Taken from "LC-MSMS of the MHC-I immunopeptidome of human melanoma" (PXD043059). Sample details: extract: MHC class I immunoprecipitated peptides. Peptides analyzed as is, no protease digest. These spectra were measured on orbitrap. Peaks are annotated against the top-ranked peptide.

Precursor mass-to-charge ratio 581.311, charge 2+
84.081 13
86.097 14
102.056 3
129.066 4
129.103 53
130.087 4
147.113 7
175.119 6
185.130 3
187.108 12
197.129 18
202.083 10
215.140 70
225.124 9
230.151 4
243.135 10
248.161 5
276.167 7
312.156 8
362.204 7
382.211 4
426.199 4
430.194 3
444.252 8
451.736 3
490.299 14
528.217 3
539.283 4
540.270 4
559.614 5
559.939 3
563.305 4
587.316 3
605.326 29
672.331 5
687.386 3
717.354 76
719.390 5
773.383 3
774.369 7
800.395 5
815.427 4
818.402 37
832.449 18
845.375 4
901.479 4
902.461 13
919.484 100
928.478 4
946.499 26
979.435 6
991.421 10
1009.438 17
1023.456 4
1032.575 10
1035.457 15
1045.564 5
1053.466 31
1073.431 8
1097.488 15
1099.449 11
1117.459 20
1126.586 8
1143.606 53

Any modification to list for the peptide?
The answer is no.

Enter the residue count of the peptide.
A total of 10 residues.

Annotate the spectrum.
147.11 is y1 +K, 248.16 is y2 +T, 362.20 is y3 +N, 490.30 is y4 +K, 605.33 is y5 +D, 832.45 is y7 +NI, 919.48 is y8 +S, 1032.58 is y9 +I, 243.14 is b2 +EI, 129.10 is y1-H2O, 130.09 is y1-NH3, 230.15 is y2-H2O, 587.32 is y5-H2O, 815.43 is y7-NH3, 901.48 is y8-H2O, 902.46 is y8-NH3, 451.74 is y8-NH3^2, 225.12 is b2-H2O, 312.16 is b3-H2O, 426.20 is b4-H2O, 539.28 is b5-H2O, 540.27 is b5-NH3, 102.06 is a1, 215.14 is a2, 202.08 is internal SN, 430.19 is internal SNID, 84.08 is imm K-NH3, 86.10 is imm L/I

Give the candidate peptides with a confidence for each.
EISNIDKNTK 0.99

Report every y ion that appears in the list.
y1, y2, y3, y4, y5, y7, y8 and y9.

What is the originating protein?
PMS1 protein homolog 1 (PMS1, P54277), residues 424 to 433.

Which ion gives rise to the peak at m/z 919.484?
m/z 919.484 is labelled y8, which refers to the last 8 residues (SNIDKNTK), charge 1+.